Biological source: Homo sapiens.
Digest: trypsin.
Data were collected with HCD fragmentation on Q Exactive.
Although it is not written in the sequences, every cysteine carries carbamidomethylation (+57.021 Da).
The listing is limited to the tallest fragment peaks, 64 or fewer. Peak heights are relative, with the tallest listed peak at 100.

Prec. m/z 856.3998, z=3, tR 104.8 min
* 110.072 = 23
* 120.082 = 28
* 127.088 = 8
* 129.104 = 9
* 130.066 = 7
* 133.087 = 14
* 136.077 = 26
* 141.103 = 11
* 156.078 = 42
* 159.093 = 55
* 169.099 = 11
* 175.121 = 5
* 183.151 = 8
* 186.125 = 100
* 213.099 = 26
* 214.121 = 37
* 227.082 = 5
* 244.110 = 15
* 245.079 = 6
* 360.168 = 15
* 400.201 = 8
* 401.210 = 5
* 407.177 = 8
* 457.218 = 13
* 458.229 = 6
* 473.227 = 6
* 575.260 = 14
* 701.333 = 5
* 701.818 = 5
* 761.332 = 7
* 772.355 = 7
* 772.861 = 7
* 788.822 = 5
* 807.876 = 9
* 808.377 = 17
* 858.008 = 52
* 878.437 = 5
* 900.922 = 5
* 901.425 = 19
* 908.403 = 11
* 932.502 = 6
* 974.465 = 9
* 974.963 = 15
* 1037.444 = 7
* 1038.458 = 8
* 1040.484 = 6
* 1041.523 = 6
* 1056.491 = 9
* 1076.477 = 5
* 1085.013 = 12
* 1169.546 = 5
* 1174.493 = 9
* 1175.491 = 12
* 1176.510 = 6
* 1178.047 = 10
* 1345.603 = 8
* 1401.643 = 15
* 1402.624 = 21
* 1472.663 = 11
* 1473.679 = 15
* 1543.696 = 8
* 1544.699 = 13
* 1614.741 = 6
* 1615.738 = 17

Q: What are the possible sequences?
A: NVWGYFSVAAAGGLHEFADSQFGH [secure]

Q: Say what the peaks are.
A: imm. H 110.072 | imm. F 120.082 | imm. Y 136.077 | y1 156.078 | imm. W 159.093 | a2 186.125 | y2 213.099 | b2 214.121 | int(WG) 244.110 | y3 360.168 | b3 400.201 | int(WGY) 407.177 | b4 457.218 | y5 575.260 | y7 761.332 | y15^2+ 772.355 | y15^2+ iso1 772.861 | y16^2+ 807.876 | y16^2+ iso1 808.377 | y18^2+ 900.922 | y8 908.403 | y19^2+ 974.465 | y19^2+ iso1 974.963 | y9 1037.444 | b20^2+ 1040.484 | b22-17^2+ 1169.546 | y10 1174.493 | y10 iso1 1175.491 | b22^2+ 1178.047 | y13 1401.643 | y14 1472.663 | y14 iso1 1473.679 | y15 1543.696 | y15 iso1 1544.699 | y16 1614.741

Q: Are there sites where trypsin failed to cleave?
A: Zero.

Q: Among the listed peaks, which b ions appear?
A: b2, b3, b4, b20 and b22.

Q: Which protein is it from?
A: Acetyl-CoA carboxylase 1 (ACACA, Q13085), residues 536 to 559.

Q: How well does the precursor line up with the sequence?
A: Theory gives m/z 856.3961; the error is then +4.3 ppm.